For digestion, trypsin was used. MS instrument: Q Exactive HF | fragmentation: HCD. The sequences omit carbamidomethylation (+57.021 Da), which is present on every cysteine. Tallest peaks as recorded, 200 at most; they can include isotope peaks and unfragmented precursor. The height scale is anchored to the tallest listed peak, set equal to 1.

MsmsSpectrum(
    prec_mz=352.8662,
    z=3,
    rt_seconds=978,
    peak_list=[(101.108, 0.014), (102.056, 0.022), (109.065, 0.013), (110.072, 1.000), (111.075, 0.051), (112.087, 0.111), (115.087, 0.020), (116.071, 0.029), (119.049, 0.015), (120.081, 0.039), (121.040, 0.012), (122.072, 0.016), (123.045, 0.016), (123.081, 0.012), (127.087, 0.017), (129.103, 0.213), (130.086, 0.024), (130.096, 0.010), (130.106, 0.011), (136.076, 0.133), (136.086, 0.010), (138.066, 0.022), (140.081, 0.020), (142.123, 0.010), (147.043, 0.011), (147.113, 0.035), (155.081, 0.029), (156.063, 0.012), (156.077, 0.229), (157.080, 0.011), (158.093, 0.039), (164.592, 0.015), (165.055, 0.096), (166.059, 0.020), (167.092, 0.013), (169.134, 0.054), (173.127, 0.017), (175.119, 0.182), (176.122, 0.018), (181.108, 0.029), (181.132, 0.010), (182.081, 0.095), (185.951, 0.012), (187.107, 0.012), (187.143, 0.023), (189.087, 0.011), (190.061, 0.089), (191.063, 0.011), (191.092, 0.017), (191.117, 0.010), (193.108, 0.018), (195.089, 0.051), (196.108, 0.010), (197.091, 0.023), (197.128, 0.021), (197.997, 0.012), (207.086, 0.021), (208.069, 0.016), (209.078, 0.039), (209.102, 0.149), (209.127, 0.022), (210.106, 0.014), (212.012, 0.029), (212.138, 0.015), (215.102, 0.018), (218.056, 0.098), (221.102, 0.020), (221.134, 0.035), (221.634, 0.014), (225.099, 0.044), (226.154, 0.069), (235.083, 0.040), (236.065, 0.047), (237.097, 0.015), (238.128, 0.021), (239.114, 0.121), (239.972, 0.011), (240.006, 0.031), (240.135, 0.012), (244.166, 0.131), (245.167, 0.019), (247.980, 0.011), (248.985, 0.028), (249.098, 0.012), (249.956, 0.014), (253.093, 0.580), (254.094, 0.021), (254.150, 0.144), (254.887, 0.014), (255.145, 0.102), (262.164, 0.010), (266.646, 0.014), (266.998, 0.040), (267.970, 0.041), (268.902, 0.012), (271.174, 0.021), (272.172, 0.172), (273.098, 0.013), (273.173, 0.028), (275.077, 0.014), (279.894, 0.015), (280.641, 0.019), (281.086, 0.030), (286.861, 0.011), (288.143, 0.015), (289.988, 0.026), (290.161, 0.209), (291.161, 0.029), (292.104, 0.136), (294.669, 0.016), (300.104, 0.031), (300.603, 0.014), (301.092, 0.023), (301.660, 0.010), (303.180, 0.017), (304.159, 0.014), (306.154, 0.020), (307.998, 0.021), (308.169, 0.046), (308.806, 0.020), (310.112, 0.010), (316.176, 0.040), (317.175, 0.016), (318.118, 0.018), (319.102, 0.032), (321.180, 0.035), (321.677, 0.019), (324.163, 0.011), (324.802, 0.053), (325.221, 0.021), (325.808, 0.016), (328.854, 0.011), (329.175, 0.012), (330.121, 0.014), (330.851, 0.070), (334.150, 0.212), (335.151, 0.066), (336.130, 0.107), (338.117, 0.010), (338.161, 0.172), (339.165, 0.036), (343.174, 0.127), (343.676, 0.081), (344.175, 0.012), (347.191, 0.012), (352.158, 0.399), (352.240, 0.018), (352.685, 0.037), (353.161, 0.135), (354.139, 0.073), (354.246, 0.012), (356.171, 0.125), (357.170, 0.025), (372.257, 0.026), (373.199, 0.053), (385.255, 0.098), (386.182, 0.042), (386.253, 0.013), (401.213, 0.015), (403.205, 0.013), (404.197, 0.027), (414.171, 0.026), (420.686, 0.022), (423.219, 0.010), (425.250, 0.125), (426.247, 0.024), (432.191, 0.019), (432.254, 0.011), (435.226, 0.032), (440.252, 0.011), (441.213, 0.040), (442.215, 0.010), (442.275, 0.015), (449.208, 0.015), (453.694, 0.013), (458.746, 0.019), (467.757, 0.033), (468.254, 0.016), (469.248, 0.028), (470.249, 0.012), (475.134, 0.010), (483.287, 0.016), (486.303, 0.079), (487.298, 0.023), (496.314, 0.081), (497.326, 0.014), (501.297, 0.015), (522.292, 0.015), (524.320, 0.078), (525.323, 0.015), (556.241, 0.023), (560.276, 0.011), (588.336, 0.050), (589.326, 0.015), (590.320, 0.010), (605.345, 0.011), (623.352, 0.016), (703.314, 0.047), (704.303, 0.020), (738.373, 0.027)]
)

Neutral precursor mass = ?
(m/z − 1.00728) × 3 = 1055.577 Da.

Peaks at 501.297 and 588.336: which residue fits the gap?
The residue matching the gap of 87.039 is serine (S), residue mass 87.032.

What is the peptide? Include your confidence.
HAFISEKPK, high, 99%

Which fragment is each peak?
* 110.072 = immonium H
* 129.103 = y1-H2O
* 338.161 = b3-H2O
* 209.102 = b2
* 244.166 = y2
* 343.174 = b6^2+
* 356.171 = b3
* 343.676 = b6^2+ isotope
* 226.154 = y2-H2O
* 111.075 = immonium H isotope
* 588.336 = y5
* 120.081 = immonium F
* 339.165 = b3-H2O isotope
* 147.113 = y1
* 181.108 = a2
* 469.248 = b4
* 372.257 = y3
* 130.086 = y1-NH3
* 102.056 = immonium E
* 245.167 = y2 isotope
* 191.092 = b2-H2O
* 294.669 = y5^2+
* 483.287 = y4-H2O
* 501.297 = y4
* 101.108 = immonium K
* 210.106 = b2 isotope
* 347.191 = parent-NH3^3+
* 344.175 = b6^2+ 2nd isotope
* 470.249 = b4 isotope
* 130.106 = y1-H2O isotope

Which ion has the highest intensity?
Assignment for m/z 110.072: immonium H, i.e. the immonium ion of histidine.